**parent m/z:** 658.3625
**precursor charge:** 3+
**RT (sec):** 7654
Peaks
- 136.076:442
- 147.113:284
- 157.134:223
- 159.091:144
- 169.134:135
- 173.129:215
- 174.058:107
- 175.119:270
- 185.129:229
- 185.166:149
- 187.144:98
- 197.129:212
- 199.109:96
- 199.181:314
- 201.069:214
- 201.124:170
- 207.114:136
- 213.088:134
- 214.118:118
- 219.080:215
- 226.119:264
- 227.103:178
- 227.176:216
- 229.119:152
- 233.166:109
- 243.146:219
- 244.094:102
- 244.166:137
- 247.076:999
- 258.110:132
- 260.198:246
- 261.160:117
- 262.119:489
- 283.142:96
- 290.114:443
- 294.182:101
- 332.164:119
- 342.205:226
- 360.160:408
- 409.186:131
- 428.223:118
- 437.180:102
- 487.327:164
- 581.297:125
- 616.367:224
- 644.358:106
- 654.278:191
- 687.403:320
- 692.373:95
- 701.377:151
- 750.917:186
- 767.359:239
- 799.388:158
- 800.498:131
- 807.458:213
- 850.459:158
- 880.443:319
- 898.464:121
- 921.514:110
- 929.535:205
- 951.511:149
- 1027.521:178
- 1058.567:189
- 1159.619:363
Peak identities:
147.113 y1 +K
260.198 y2 +L
187.144 y3 2+ +I
487.327 y4 +N
244.166 y4 2+
616.367 y5 +E
687.403 y6 +A
800.498 y7 +L
929.535 y8 +E
1058.567 y9 +E
1159.619 y10 +T
644.358 y11 2+ +K
701.377 y12 2+ +N
750.917 y13 2+ +V
807.458 y14 2+ +L
921.514 y16 2+ +DI
247.076 b2 +MD
360.160 b3 +I
692.373 y12-H2O 2+
898.464 b8-NH3
1027.521 b9-NH3
219.080 a2
332.164 a3
157.134 internal LA-CO
185.129 internal LA
199.181 internal IL-CO
201.124 internal DI-CO
214.118 internal VN
227.176 internal IL
229.119 internal DI
243.146 internal NK
244.094 internal EN
342.205 internal DIL
Assignment: MDILVNKTEELAENILK
Certainty: 99%
Modified residues: none | Molecular formula: C86H149N21O29S | Calculated monoisotopic mass: 1972.0551 Da | Precursor error: +5.4 ppm | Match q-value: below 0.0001 | Order not shown by the fragments: none

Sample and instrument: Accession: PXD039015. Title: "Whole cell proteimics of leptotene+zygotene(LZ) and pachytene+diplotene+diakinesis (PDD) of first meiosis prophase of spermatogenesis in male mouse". The origin of the sample is Mus musculus. The proteins underwent trypsin digestion. The fragmentation method was HCD, and the measurements were made on Q Exactive Plus.